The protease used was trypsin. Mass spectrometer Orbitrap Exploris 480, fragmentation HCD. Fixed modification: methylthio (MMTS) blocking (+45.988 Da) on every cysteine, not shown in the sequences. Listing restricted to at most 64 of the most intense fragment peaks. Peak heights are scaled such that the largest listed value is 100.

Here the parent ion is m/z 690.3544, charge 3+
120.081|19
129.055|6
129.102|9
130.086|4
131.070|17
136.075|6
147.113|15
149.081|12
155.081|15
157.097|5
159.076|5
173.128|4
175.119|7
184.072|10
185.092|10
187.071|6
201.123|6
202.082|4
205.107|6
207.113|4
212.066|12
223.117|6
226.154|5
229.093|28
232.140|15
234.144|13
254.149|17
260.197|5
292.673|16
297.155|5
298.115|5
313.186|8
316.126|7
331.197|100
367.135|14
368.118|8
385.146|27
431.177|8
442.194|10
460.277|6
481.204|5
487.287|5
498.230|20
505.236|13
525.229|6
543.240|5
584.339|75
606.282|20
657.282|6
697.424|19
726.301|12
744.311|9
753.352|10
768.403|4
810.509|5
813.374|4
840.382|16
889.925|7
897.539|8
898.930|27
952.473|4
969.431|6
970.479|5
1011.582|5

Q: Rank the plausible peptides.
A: NNSSIPSAGETNSLLPGVPSK (0.99)

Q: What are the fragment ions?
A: y1-H2O at 129.10 | y1-NH3 at 130.09 | y1 at 147.11 | internal-PG at 155.08 | y3-H2O++ at 157.10 | internal-SI-CO at 173.13 | internal-NS-H2O at 184.07 | internal-PS at 185.09 | internal-GE at 187.07 | internal-SI at 201.12 | internal-NS at 202.08 | b2-NH3 at 212.07 | b2 at 229.09 | y2 at 234.14 | internal-PGV at 254.15 | y6++ at 292.67 | b3-H2O at 298.12 | y3-H2O at 313.19 | b3 at 316.13 | y3 at 331.20 | b4-H2O at 385.15 | internal-PSAGE at 442.19 | y5 at 487.29 | b5-H2O at 498.23 | internal-PSAGET at 543.24 | y6 at 584.34 | y7 at 697.42 | b8-H2O at 753.35 | y16-H2O++ at 768.40 | y8 at 810.51 | y9 at 897.54 | y10 at 1011.58
Looks chimeric with: ASLPTRPTGFAESFTSADGR, 3+, precursor 690.01. Ions: b2 at 159.08 | y1 at 175.12 | y2 at 232.14 | y5 at 505.24 | y6 at 606.28 | y8 at 840.38 | y9 at 969.43